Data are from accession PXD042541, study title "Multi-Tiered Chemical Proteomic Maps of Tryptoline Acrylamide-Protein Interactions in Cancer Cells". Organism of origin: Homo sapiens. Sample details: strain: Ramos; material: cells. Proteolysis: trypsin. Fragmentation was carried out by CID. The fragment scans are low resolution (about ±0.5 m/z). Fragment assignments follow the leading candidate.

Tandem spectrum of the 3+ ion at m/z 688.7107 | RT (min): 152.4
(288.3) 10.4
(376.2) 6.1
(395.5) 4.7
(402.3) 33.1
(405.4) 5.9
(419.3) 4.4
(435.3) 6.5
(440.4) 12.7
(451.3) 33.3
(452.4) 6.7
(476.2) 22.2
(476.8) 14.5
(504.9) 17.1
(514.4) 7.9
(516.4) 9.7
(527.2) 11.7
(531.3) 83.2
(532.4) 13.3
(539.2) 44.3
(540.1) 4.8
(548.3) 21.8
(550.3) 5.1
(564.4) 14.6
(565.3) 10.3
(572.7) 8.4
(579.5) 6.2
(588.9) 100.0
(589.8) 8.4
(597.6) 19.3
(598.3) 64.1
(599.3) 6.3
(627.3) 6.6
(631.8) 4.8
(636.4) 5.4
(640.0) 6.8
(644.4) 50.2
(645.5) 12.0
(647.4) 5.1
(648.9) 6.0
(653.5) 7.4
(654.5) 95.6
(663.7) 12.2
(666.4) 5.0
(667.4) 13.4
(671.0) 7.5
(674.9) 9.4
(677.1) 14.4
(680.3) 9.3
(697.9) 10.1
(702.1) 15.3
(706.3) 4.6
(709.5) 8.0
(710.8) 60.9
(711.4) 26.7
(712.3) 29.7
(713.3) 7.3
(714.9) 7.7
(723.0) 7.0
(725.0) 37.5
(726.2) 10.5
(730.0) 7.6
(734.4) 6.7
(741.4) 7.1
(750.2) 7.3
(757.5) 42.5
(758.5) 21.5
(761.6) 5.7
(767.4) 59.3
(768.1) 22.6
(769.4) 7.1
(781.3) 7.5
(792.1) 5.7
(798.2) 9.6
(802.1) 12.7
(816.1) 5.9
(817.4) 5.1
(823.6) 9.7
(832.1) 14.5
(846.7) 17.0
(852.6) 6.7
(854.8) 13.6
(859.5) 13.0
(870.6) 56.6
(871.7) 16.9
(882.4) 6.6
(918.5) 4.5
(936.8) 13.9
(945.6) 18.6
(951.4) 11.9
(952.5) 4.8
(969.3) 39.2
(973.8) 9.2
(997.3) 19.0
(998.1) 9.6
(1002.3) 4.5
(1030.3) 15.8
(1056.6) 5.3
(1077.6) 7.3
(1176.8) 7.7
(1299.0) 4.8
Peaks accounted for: y2 +LR = 288.3 | y3 +N = 402.3 | y4 +E = 531.3 | y5 +L = 644.4 | y6 +L = 757.5 | y7 +I = 870.6 | y9 +SV = 1056.6 | y13^2+ = 677.1 | b2 +(tmtpro)-AC(triox) = 527.2 | b3 +A = 598.3 | b4 +N = 712.3 | b7 +PAA = 951.4 | b8^2+ +G = 504.9 | b11^2+ +SVI = 654.5 | b12^2+ +L = 710.8 | b13^2+ +L = 767.4 | b14^2+ +E = 832.1 | b16^2+ +NL = 945.6 | y5-NH3 = 627.3 | y7-H2O = 852.6 | y14-H2O^2+ = 725.0 | b9-H2O^2+ = 539.2 | b10-H2O^2+ = 588.9 | b9^2+ or y10-H2O^2+ = 548.3 | y4 isotope = 532.4 | b3 isotope = 599.3 | y5 isotope = 645.5 | b4 isotope = 713.3 | y6 isotope = 758.5 | y7 isotope = 871.7 | b7 isotope = 952.5
Putative peptide: (tmtpro)-AC(triox)ANPAAGSVILLENLR
Probability: 90%
Monoisotopic mass: 2063.1006 Da; Share of listed intensity explained: 58%; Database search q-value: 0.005; Protein's organism: Homo sapiens; Precursor neutral mass: 2063.110 Da